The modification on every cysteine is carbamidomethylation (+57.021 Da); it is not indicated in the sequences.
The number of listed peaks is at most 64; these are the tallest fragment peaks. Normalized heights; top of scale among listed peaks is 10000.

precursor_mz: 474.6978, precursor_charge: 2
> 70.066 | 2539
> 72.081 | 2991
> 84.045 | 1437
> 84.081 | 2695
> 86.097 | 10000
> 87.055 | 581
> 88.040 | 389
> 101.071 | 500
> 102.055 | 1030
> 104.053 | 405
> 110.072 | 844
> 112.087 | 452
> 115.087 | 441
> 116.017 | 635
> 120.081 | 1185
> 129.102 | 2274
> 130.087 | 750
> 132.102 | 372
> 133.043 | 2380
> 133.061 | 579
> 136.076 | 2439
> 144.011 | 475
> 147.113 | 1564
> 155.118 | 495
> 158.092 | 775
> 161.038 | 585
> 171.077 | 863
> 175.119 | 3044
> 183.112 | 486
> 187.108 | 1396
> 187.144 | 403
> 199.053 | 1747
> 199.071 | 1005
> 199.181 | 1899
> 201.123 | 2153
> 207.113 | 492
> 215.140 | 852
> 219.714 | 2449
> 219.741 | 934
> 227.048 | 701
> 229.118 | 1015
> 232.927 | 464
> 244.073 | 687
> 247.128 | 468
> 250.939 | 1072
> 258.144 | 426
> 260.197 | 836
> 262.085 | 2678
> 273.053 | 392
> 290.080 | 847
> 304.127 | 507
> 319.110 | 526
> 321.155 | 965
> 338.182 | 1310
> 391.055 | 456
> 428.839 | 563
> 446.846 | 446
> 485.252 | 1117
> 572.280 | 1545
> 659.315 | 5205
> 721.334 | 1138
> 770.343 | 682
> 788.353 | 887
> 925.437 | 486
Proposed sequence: CESSFYR
Confidence: confident
Modified residues: only the fixed ones
Explained intensity: 34%
Cleavages seen: 6 of 6
From protein: Small heat shock protein, putative (PF3D7_1304500, Q8IES0)
Position in protein: 163-169
Taxon: Plasmodium falciparum
Measured neutral mass: 947.381 Da
Identified fragments: {"659.315": "y5", "175.119": "y1", "262.085": "a2", "136.076": "immonium Y", "133.043": "a1", "572.280": "y4", "84.045": "immonium E-H2O", "338.182": "y2", "120.081": "immonium F", "485.252": "y3", "102.055": "immonium E", "321.155": "y2-NH3", "788.353": "y6", "290.080": "b2", "158.092": "y1-NH3", "770.343": "y6-H2O", "112.087": "immonium R-NH3"}

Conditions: The material is from Plasmodium falciparum 3D7. Interaction partners of the Plasmodium falciparum RING-box protein Rbx1 were identified by Myc-Trap immunoprecipitation from parasites episomally expressing myc-tagged PfRbx1. Wild type D10 parasites processed the same way served as the control, with three experiments each. Experimental condition: genotype: episomal PfRbx1-myc expression; treatment: Myc-Trap immunoprecipitation; extract: anti-Myc immunoprecipitate eluate. The digestion used trypsin. Instrument: Q Exactive HF; fragmentation: HCD.